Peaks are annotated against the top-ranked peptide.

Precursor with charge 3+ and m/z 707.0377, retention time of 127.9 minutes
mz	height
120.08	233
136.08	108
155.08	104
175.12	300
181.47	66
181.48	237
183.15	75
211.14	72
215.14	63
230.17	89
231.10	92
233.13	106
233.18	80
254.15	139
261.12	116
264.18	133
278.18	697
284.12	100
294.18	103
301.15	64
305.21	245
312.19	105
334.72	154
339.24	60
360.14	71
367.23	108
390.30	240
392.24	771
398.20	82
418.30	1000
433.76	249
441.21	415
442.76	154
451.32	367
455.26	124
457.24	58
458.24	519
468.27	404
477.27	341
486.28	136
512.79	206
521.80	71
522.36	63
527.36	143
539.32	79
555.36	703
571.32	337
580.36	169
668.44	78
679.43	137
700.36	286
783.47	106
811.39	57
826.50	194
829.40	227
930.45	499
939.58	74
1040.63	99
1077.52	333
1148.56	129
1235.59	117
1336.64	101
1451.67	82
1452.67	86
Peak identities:
175.12: y1
458.24: y4
571.32: y5
700.36: y6
829.40: y7
930.45: y8
1077.52: y9
1148.56: y10
1235.59: y11
1336.64: y12
1451.67: y13
418.30: b1
555.36: b2
278.18: b2++
668.44: b3
334.72: b3++
783.47: b4
392.24: b4++
442.76: b5++
486.28: b6++
521.80: b7++
441.21: y4-NH3
811.39: y7-H2O
433.76: b5-H2O++
477.27: b6-H2O++
512.79: b7-H2O++
390.30: a1
527.36: a2
155.08: internal-PG
183.15: internal-LP-CO
211.14: internal-LP
231.10: internal-TE
284.12: internal-PGE
360.14: internal-TEE
120.08: imm F
305.21: intact tag
1452.67: y13 13C
Likeliest peptide: [+304.2071]-IHLDTSAFTEELPGER, 0.99
Chemical formula: C87[13C]7H148N22[15N]2O31; Theoretical neutral mass: 2118.0918 Da; Share of listed intensity explained: 74%; Bonds covered: 13 of 15; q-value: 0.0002; Residues the ladder does not order: P13-E15

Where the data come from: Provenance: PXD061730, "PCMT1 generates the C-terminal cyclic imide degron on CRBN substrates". Species listed for the study: Homo sapiens and Mus musculus. Sample conditions: run type: fraction series; material: hippocampus; tmt channels: wild type and Crbn knockout mice (4 each); fraction: 4. Proteins were subjected to digestion with trypsin. Setup: Orbitrap Eclipse, HCD.